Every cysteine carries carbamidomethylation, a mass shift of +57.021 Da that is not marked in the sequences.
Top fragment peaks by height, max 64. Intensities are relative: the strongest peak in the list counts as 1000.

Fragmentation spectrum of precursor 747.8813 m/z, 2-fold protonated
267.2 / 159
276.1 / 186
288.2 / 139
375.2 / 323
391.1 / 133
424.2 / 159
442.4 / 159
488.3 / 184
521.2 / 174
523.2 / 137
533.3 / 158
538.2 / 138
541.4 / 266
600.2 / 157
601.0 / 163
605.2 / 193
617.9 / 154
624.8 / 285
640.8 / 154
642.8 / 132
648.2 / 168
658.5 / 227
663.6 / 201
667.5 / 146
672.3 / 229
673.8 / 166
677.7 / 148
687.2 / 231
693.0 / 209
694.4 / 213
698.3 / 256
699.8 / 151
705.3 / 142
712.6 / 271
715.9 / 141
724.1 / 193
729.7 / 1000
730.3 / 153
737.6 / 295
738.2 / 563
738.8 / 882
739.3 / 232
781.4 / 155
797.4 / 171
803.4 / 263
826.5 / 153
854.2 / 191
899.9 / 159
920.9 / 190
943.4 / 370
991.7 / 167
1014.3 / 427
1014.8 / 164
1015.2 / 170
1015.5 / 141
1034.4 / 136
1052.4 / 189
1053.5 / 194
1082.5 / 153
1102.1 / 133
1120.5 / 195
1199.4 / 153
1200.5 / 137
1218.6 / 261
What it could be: {"LSSSETSSEVLSLR": "98%"}
Elemental formula: C61H107N17O26
Theoretical neutral mass: 1493.7573 Da
Error: -6.2 ppm
Explained intensity: 17%
Bonds covered: 4 of 13
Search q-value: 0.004
Protein's organism: Prymnesium parvum
Observed mass: 1493.748 Da
Annotation: {"375.2": "y3", "488.3": "y4", "803.4": "y7", "605.2": "b6", "698.3": "y6-H2O", "288.2": "y2 or b3", "1120.5": "b11 or y10", "738.8": "p-H2O(2+)"}

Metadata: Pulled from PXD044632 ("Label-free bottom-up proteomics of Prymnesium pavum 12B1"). Sample origin: Prymnesium parvum. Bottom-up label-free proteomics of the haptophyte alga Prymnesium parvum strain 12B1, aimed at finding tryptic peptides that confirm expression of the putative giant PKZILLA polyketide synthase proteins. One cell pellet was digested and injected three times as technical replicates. Sample conditions: strain: 12B1; material: lyophilized cell pellet; extract: tryptic peptides (urea/SDS lysate). Peptides were generated by digestion with trypsin. For these measurements the instrument was Orbitrap Fusion and fragmentation was done by CID. Fragment tolerance: 0.5 m/z.